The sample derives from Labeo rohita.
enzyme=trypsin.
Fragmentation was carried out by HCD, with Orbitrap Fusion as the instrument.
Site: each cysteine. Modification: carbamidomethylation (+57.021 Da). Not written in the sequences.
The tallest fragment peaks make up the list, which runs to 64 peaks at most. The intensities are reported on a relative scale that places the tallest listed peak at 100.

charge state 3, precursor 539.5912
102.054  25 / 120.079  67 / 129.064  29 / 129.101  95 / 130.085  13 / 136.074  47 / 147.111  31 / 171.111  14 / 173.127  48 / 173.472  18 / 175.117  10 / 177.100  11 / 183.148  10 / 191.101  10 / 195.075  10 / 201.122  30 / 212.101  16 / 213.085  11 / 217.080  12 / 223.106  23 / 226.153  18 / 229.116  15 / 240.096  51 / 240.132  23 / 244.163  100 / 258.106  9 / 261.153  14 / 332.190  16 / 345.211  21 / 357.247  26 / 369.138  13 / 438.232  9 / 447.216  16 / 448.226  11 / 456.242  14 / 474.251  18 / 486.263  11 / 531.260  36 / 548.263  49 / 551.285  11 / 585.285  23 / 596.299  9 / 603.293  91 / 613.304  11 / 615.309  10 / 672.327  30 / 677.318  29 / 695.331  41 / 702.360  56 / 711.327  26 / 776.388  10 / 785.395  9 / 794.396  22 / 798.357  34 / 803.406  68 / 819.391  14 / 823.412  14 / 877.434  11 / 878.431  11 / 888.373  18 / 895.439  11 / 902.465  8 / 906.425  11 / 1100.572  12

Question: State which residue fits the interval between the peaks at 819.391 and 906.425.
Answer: The peaks are 87.034 apart, matching serine (S) with residue mass 87.032.

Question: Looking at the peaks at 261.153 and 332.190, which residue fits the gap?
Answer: Subtraction gives 71.037, which matches the residue mass of alanine (A) (71.037).

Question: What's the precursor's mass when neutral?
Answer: 1615.752 Da. Working: subtract the proton mass 1.00728 from the m/z, then multiply by 3.

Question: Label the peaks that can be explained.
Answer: y1-H2O at 129.101 | immonium F at 120.079 | y5 at 548.263 | immonium Y at 136.074 | y7 at 798.357 | y1 at 147.111 | b7 at 672.327 | y6 at 711.327 | immonium E at 102.054 | y3 at 332.190 | y4 at 447.216 | y2 at 261.153 | b8 at 819.391 | y1-NH3 at 130.085 | b9 at 906.425 | b5 at 486.263 | a9 at 878.431 | b6 at 615.309

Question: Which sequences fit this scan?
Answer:
1. KTGQAEGFSYTDANK (99%)
Likely also present: EQEKPTVTVEETPK, 3+, precursor 538.95. Ions: y2 at 244.163 | b2 at 258.106 | y3 at 345.211 | y4 at 474.251 | y5 at 603.293 | y6 at 702.360 | y7 at 803.406 | y10 at 1100.572